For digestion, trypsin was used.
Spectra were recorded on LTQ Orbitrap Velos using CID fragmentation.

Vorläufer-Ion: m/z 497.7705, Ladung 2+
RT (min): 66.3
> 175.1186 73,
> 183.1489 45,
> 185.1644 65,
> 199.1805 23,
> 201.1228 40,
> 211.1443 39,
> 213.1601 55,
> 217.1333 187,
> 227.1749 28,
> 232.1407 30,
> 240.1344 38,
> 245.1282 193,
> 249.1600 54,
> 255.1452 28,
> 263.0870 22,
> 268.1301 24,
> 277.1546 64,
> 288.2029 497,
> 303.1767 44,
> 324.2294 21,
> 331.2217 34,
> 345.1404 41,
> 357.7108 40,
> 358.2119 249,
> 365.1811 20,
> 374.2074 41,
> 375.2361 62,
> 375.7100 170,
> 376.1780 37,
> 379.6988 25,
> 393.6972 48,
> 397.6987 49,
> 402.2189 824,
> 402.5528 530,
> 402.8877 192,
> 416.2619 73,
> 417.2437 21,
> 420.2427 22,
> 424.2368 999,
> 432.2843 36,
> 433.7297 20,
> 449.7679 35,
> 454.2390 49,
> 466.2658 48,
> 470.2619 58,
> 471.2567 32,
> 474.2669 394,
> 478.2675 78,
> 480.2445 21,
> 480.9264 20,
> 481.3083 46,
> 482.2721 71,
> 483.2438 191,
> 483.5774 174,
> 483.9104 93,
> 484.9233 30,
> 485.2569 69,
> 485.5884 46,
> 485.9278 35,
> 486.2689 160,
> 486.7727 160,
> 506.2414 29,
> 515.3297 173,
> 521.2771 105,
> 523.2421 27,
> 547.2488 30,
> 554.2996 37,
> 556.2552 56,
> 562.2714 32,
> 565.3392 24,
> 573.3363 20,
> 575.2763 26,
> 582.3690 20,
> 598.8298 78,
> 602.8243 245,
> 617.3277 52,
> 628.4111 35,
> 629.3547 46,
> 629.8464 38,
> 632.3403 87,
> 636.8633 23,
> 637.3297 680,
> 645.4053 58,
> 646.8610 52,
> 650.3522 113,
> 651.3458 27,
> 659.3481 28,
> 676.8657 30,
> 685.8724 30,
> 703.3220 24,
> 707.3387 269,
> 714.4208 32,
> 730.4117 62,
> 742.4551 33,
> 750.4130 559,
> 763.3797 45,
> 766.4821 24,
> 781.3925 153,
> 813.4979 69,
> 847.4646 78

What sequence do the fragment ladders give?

Precursor at m/z 497.7705 and 2+, hence neutral mass 993.526 Da.

y ions read from the C-terminal end; the starting point is water plus a proton (19.018):
y1 175.1186: +156.1008 = R
y2 288.2029: +113.0843 = L/I
y3 417.2437: +129.0408 = E
y4 474.2669: +57.0232 = G
y5 637.3297: +163.0628 = Y
y6 750.4130: +113.0833 = L/I
y7 847.4646: +97.0516 = P
Last y -> MH+ (whole peptide): 147.07 = F

b-ion series, N-terminus onward, starting at 1.007 (a proton):
b2 245.1282: +244.1209 = a gap that could be F + P, or L/I + M
b3 358.2119: +113.0837 = L/I
b4 521.2771: +163.0652 = Y
b 707.3387: +186.0616 = a gap that could be W, or A + D, or E + G
Subtracting water and the last b ion from MH+: 269.18 = a gap that could be L/I + R

The assignment is FPIYGEIR, and calculation gives its mass as 993.528 Da. The steps do not tell L from I, so the letters chosen there are not shown by the ladders.

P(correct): 99%
Ion assignments: y1 = 175.1186; y2 = 288.2029; y3 = 417.2437; y4 = 474.2669; y5 = 637.3297; y6 = 750.4130; y6(2+) = 375.7100; y7 = 847.4646; y7(2+) = 424.2368; b2 = 245.1282; b3 = 358.2119; b4 = 521.2771; b6 = 707.3387; a2 = 217.1333; int PI-28 = 183.1489; int PI = 211.1443; int IY-28 = 249.1600; int IY = 277.1546; int PIY = 374.2074